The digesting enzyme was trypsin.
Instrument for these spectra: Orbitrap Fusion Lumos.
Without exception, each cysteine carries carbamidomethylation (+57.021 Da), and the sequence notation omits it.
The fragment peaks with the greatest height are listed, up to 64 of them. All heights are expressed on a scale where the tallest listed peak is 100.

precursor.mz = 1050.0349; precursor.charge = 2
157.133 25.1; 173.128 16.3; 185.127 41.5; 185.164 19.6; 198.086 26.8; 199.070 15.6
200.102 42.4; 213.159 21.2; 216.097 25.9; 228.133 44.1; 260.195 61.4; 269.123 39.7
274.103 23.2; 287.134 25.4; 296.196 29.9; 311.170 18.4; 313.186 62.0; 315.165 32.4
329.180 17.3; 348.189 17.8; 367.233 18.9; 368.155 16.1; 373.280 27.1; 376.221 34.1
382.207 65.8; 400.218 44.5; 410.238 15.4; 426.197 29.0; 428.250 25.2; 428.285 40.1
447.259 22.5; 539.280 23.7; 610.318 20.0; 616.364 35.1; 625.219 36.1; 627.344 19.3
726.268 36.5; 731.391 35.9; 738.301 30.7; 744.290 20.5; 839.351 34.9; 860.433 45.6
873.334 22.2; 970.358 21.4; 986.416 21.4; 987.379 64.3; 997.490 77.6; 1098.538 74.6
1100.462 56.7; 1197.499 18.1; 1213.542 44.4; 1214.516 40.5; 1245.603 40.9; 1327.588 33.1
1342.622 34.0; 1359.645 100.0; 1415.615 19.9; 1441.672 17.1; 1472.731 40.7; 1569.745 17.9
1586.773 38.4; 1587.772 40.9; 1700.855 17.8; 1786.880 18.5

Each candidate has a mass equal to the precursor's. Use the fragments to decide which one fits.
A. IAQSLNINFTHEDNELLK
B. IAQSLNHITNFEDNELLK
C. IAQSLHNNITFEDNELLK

Candidate A: IAQSLNINFTHEDNELLK. How many b and y ions does each candidate match? 16 for A, 12 for B and 10 for C.

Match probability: 0.99
Peak labels:
1359.645 y11
997.490 y8
1098.538 y9
382.207 b4-H2O
313.186 b3
260.195 y2
860.433 y7
400.218 b4
228.133 internal LN
200.102 internal AQ
185.127 b2
1245.603 y10
1587.772 y13 M+1
1472.731 y12
269.123 internal AQS-H2O
1586.773 y13
731.391 y6
616.364 y5
1342.622 y11-NH3
315.165 internal SLN
373.280 y3
198.086 internal QS-H2O
216.097 internal QS
287.134 internal AQS
428.250 internal SLNI
157.133 a2
610.318 b6-NH3
627.344 b6
1786.880 y15
311.170 internal QSL-H2O
1569.745 y13-NH3
329.180 internal QSL
368.155 internal THE